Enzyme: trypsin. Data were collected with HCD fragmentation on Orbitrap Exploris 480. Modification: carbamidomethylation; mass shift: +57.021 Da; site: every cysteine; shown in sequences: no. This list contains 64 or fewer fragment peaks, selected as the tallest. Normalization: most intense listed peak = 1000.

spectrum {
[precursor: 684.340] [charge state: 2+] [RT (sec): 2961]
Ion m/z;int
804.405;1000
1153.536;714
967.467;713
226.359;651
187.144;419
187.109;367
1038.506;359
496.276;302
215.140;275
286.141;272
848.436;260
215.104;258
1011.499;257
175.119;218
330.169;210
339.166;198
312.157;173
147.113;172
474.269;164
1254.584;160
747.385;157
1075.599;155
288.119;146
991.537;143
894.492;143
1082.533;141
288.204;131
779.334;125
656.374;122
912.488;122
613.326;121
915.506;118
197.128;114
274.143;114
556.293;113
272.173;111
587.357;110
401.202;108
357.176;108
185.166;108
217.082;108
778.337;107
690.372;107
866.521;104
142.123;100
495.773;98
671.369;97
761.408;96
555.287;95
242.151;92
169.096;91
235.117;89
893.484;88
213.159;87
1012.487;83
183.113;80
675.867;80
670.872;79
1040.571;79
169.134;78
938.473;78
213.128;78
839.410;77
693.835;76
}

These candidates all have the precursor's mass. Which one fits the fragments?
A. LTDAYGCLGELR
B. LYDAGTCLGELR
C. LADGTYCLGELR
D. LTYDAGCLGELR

The peptide is LTDAYGCLGELR (A). Matched fragment ions of the b and y series: 13 for A, 7 for B, 8 for C and 9 for D.

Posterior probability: 90%
Ion assignments: 804.405 y7, 1153.536 y10, 967.467 y8, 187.144 a2, 1038.506 y9, 215.140 b2, 175.119 y1, 330.169 b3, 312.157 b3-18, 474.269 y4, 1254.584 y11, 747.385 y6, 288.119 int TDA, 288.204 y2, 197.128 b2-18, 587.357 y5, 401.202 b4, 217.082 int TD